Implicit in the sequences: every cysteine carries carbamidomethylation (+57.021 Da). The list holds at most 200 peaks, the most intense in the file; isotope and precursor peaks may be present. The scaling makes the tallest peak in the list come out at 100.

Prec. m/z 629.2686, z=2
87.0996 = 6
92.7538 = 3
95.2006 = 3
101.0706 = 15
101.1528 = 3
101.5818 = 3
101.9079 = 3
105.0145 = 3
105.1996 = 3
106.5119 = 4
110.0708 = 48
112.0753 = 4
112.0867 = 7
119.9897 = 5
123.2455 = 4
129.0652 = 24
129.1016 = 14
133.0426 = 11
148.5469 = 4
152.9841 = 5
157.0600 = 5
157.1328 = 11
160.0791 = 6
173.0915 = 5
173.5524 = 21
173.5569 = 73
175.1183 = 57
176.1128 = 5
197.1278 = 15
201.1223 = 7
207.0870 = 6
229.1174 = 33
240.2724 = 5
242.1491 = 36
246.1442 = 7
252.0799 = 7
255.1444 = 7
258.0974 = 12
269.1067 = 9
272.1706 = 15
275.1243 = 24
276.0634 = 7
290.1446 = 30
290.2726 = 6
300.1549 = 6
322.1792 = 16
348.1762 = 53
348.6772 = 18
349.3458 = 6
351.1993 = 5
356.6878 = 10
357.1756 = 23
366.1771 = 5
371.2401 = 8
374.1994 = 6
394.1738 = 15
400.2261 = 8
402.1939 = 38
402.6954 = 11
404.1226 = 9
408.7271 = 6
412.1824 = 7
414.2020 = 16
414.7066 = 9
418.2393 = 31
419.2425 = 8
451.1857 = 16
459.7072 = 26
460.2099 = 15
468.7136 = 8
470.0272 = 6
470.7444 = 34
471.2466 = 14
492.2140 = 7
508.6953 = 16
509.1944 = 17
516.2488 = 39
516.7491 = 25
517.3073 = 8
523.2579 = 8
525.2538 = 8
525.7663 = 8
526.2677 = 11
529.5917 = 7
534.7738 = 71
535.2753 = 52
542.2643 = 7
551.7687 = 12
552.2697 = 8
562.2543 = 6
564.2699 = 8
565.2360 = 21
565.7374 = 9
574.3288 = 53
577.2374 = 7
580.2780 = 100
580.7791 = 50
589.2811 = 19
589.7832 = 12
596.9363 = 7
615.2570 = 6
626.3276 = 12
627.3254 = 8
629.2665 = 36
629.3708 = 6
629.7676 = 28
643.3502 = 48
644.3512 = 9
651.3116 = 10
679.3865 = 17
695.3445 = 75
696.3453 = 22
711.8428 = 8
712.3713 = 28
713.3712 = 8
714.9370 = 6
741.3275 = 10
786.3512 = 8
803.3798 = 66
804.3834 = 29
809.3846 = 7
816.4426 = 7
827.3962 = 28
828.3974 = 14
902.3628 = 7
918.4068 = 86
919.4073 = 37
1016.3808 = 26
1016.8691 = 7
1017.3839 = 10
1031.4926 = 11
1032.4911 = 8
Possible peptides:
  GALDCS[+79.9663]GVKDR [99%]
Formula: C46H81N16O21PS; Intensity explained: 52%; Cleavages seen: 9 of 10; Precursor neutral mass: 1256.523 Da; Order not fixed by the main ion series: G1-A2
Fragment annotation:
* 101.07 = a2+
* 112.09 = imm. R-NH3
* 129.07 = b2+
* 133.04 = imm. C(cam)
* 175.12 = y1+
* 201.12 = int LD-CO
* 229.12 = int LD
* 242.15 = b3+
* 276.06 = int DC
* 290.14 = y2+
* 300.15 = int ALD
* 322.18 = y6-H3PO4++
* 357.18 = b4+
* 400.23 = y3-H2O+
* 402.19 = y7-H3PO4++
* 402.70 = y7-H3PO4++ 13C
* 418.24 = y3+
* 419.24 = y3+ 13C
* 451.19 = y7++
* 459.71 = y8-H3PO4++
* 460.21 = y8-H3PO4++ 13C
* 508.70 = y8++
* 509.19 = y8++ 13C
* 516.25 = y9-H3PO4++
* 516.75 = y9-H3PO4++ 13C
* 517.31 = y4+
* 551.77 = y10-H3PO4++
* 552.27 = y10-H3PO4++ 13C
* 565.24 = y9++
* 565.74 = y9++ 13C
* 574.33 = y5+
* 580.28 = p-H3PO4++
* 580.78 = p-H3PO4++ 13C
* 629.27 = p++
* 629.77 = p++ 13C
* 643.35 = y6-H3PO4+
* 644.35 = y6-H3PO4+ 13C
* 741.33 = y6+
* 803.38 = y7-H3PO4+
* 804.38 = y7-H3PO4+ 13C
* 918.41 = y8-H3PO4+
* 919.41 = y8-H3PO4+ 13C
* 1016.38 = y8+
* 1017.38 = y8+ 13C
* 1031.49 = y9-H3PO4+
* 1032.49 = y9-H3PO4+ 13C

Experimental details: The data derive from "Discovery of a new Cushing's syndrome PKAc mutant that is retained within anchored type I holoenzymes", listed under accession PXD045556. Species listed for the study: Escherichia coli and Homo sapiens. Sample details: material: purified recombinant PKA catalytic subunit; genotype: PKAc W196G; method: nano-LC C18, Orbitrap Fusion, HCD DDA.